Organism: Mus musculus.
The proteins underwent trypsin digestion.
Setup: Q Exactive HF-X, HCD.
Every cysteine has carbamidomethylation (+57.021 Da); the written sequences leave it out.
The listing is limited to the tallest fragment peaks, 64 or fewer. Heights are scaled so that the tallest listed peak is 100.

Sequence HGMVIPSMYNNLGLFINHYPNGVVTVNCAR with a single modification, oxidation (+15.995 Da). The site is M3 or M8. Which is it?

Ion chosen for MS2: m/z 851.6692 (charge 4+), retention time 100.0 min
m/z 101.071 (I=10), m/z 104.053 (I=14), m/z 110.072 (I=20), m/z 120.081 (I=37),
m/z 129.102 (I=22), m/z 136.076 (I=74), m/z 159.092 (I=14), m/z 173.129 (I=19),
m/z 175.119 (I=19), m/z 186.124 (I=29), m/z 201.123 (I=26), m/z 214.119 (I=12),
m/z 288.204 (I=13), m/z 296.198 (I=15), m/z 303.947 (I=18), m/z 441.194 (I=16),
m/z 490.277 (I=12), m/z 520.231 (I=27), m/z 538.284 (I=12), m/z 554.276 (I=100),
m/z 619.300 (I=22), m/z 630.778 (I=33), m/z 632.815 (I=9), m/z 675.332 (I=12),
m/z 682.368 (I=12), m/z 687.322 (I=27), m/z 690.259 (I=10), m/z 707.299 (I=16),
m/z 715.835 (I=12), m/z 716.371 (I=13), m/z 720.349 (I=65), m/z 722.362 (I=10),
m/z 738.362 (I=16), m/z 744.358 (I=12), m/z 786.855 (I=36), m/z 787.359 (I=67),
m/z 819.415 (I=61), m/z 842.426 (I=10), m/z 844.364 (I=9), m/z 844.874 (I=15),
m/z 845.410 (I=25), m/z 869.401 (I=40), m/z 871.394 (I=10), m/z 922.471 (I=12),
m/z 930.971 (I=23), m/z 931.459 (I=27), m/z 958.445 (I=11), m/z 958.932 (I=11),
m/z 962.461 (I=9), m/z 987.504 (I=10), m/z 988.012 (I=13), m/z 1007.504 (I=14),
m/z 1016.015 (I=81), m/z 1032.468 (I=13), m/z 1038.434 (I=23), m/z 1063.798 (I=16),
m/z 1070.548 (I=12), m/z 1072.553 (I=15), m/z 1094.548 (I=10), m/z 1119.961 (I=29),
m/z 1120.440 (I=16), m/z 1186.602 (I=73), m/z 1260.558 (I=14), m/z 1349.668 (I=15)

The site of modification is M3; the peptide is HGM[Oxidation]VIPSMYNNLGLFINHYPNGVVTVNCAR. Placement on M3 fits b4 at 441.194, b5 at 554.276 and b7 at 738.362; placement on M8 does not.

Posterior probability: 99%
Peaks accounted for: 554.276 [b5], 1016.015 [y18(2+)], 136.076 [Y immonium], 1186.602 [y11], 720.349 [y6], 819.415 [y7], 869.401 [b8], 120.081 [F immonium], 630.778 [b11(2+)], 186.124 [internal VN-CO], 520.231 [y4], 687.322 [b12(2+)], 201.123 [internal VT], 930.971 [y16(2+)], 619.300 [y5], 110.072 [H immonium], 173.129 [internal VT-CO], 175.119 [y1], 738.362 [b7], 441.194 [b4], 1072.553 [y19(2+)], 1349.668 [y12], 104.053 [M immonium], 1007.504 [y18-NH3(2+)], 1260.558 [b11], 988.012 [y17(2+) M+1], 1032.468 [b9], 675.332 [y12(2+)], 490.277 [b5-CH4SO], 214.119 [internal VN], 715.835 [b13(2+)], 987.504 [y17(2+)]